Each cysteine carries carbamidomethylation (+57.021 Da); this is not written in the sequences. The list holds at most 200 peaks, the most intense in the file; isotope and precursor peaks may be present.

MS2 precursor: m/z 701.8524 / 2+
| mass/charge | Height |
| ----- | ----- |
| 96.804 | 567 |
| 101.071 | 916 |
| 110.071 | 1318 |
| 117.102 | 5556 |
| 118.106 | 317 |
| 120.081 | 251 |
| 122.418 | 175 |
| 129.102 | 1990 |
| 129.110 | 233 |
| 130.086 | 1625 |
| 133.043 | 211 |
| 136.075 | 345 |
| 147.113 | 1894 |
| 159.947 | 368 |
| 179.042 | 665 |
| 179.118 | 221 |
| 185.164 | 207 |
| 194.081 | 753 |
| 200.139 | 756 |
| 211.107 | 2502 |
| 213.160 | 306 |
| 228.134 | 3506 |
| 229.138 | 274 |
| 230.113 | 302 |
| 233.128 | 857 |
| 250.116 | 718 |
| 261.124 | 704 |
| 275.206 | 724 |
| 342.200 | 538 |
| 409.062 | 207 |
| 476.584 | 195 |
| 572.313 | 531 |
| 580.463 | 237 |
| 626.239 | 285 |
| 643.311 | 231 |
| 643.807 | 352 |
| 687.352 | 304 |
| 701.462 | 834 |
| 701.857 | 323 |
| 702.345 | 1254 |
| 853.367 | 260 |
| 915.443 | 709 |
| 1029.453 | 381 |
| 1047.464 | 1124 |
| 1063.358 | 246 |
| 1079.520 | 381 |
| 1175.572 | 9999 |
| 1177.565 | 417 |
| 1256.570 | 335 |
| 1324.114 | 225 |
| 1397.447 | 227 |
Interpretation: VQPYLDDFQKK plus a sodium ion in place of a proton (+21.982 Da), site not determined [fairly confident, 90%]
Organism: Homo sapiens
Ions assigned: y9 at 1175.572; b2 at 228.134; b2-NH3 at 211.107; y1-H2O at 129.102; y1 at 147.113; y1-NH3 at 130.086; immonium Q at 101.071; int(PY-CO) at 233.128; a2 at 200.139; y2 at 275.206; y7 at 915.443; int(PY) at 261.124; y10-NH3^2+ at 643.807; immonium Y at 136.075; b10 at 1256.570; y5 at 687.352; int(PYLDD[Cation:Na]) at 626.239; b2 M+1 at 229.138; b7 at 853.367; immonium F at 120.081; y10-H2O^2+ at 643.311

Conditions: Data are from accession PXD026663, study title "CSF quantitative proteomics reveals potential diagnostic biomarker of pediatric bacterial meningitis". This one is from Homo sapiens. Conditions of this sample: material: cerebrospinal fluid. The digestion used trypsin. Acquired on Q Exactive. Charge deconvolution was applied to those fragments whose charge was readable.